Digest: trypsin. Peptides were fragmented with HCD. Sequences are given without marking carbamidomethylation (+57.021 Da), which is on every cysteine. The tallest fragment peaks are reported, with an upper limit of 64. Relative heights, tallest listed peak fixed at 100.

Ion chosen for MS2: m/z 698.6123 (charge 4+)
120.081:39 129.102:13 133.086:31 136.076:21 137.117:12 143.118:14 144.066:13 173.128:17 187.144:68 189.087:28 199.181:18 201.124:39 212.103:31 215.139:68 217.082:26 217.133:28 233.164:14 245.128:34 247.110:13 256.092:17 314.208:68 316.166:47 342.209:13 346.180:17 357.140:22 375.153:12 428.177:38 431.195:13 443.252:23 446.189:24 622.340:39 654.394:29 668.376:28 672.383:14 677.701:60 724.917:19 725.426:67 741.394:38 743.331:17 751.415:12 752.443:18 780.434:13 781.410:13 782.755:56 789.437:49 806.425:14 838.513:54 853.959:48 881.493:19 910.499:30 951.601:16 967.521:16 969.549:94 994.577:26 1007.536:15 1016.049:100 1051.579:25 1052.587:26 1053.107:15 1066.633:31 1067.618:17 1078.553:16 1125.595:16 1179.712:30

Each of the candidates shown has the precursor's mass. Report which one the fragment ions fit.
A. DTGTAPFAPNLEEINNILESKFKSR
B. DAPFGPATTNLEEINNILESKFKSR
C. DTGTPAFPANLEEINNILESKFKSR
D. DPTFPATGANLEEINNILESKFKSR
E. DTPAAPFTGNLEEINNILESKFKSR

A fits best.

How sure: very high
What each peak is: 120.081: immonium F, 189.087: a2, 212.103: int. PN, 217.082: b2, 245.128: y2-NH3, 256.092: b3-H2O, 316.166: int. APF, 357.140: b4-H2O, 375.153: b4, 428.177: b5-H2O, 443.252: int. ILES, 446.189: b5, 668.376: y11++, 677.701: y17+++, 724.917: y12++, 743.331: b8-H2O, 752.443: y6, 780.434: y13-H2O++, 782.755: y20+++, 789.437: y13++, 806.425: y21+++, 853.959: y14++, 881.493: y7, 910.499: y15++, 967.521: y16++, 994.577: y8, 1007.536: y17-NH3++, 1016.049: y17++, 1051.579: y18++